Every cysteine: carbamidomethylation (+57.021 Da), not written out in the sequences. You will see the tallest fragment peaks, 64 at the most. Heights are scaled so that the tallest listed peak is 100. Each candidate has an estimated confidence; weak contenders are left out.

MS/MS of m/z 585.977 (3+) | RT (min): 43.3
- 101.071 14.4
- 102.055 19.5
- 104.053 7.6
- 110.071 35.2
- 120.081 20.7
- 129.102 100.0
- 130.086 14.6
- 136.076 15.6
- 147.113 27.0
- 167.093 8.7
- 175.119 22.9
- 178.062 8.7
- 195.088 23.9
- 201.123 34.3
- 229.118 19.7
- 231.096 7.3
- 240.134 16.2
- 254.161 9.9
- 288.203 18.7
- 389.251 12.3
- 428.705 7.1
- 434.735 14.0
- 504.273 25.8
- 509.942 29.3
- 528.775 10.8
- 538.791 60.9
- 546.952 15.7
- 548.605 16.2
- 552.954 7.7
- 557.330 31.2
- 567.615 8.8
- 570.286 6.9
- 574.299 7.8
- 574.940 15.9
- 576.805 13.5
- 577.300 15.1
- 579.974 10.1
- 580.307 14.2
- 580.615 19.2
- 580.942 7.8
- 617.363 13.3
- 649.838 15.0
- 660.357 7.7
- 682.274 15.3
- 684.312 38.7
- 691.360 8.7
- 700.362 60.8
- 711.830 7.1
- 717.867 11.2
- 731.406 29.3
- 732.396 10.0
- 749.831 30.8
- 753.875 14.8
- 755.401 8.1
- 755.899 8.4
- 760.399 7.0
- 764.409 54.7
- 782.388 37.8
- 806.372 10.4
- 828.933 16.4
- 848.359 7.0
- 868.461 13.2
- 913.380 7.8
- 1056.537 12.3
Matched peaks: 175.119 = y1 | 288.203 = y2 | 389.251 = y3 | 504.273 = y4 | 617.363 = y5 | 731.406 = y6 | 868.461 = y7 | 434.735 = y7^2 | 1056.537 = y9 | 528.775 = y9^2 | 649.838 = y11^2 | 700.362 = y12^2 | 764.409 = y13^2 | 509.942 = y13^3 | 828.933 = y14^2 | 552.954 = y14^3 | 229.118 = b2 | 570.286 = b10^2 | 576.805 = y10-NH3^2 | 691.360 = y12-H2O^2 | 755.401 = y13-H2O^2 | 755.899 = y13-NH3^2 | 201.123 = a2 | 579.974 = p-H2O^3 | 580.307 = p-NH3^3 | 102.055 = imm. E | 110.071 = imm. H
Ranking:
1) VEKTELSTHNIDTIR (confidence 99%)
Formula: C74H126N22O27 | Calculated monoisotopic mass: 1754.9163 Da | Matched intensity: 44% | Precursor neutral mass: 1754.909 Da | Residues the ladder does not order: E5-L6, S7-T8

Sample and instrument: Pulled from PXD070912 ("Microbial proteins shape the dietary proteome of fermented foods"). Experimental condition: material: tempeh; extract: SDS lysate, S-Trap tryptic peptides. Protein cleavage by trypsin. MS instrument: Orbitrap Exploris 480 | fragmentation: HCD.